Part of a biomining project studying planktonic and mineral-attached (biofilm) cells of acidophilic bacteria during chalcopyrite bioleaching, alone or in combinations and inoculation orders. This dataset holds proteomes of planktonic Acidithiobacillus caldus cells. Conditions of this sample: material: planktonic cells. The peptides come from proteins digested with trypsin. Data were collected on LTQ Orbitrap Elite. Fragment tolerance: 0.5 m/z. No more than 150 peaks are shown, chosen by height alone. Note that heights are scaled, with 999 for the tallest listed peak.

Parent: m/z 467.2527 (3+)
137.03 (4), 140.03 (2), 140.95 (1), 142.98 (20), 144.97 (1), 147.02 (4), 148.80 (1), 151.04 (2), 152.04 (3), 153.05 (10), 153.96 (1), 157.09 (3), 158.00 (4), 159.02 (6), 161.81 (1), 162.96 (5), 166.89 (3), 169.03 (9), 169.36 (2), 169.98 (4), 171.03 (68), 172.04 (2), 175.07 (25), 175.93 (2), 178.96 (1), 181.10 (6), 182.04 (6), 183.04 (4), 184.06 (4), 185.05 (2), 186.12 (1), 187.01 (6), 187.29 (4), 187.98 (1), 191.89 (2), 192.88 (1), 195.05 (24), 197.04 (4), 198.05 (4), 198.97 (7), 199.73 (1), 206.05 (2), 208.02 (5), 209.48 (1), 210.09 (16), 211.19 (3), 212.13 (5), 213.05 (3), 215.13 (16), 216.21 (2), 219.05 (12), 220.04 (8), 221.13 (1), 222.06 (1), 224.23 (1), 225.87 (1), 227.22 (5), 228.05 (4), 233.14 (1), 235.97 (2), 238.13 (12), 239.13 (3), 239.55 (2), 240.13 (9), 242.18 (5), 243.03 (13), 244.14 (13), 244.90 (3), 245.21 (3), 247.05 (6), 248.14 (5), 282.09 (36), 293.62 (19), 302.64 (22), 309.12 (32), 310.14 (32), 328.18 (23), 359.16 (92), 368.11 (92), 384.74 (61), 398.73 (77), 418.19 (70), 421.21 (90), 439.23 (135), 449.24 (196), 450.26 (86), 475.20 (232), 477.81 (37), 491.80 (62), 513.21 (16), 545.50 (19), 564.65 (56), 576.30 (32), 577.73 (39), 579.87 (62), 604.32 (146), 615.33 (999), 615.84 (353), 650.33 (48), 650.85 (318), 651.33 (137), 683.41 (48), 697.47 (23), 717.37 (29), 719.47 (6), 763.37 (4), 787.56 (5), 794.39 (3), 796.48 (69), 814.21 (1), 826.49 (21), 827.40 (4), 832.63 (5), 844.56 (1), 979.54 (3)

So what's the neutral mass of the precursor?
1398.736 Da, the result of (m/z minus 1.00728) times 3.

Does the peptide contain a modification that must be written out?
No, there is none to report.

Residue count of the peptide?
It contains 13 residues.

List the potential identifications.
- VAADRGLLEGGWR (99%)

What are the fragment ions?
171.03 is b(2), 175.07 is y(1), 302.64 is y(5)++, 359.16 is y(6)++, 398.73 is b(8)++, 418.19 is y(3), 475.20 is y(4), 491.80 is b(10)++, 579.87 is y(10)++, 604.32 is y(5), 615.33 is y(11)++, 650.85 is y(12)++, 683.41 is b(7), 717.37 is y(6), 796.48 is b(8)